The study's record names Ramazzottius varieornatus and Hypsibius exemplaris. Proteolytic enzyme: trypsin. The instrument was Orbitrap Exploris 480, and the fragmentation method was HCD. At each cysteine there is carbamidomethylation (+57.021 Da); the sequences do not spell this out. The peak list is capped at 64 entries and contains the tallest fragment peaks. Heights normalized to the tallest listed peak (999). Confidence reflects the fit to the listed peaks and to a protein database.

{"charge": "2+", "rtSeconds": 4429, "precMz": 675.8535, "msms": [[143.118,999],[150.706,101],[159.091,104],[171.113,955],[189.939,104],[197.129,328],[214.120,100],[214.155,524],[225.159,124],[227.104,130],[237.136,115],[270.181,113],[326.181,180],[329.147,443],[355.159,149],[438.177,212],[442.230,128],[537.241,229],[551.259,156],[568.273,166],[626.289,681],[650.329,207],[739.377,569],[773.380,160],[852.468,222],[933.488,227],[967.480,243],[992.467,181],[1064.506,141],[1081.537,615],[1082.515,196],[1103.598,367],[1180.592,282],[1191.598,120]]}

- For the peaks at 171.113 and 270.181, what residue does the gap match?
  gap=99.068; residue=valine (V); residue mass=99.068

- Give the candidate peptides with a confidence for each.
  AVVNDLIGNEHVA [almost certain, 99%]

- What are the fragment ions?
  326.181 -> y3 | 626.289 -> y6 | 739.377 -> y7 | 852.468 -> y8 | 967.480 -> y9 | 1081.537 -> y10 | 1180.592 -> y11 | 171.113 -> b2 | 270.181 -> b3 | 551.259 -> y5-H2O | 1064.506 -> y10-NH3 | 143.118 -> a2 | 214.120 -> internal-VN | 237.136 -> internal-HV | 329.147 -> internal-VND | 442.230 -> internal-VNDL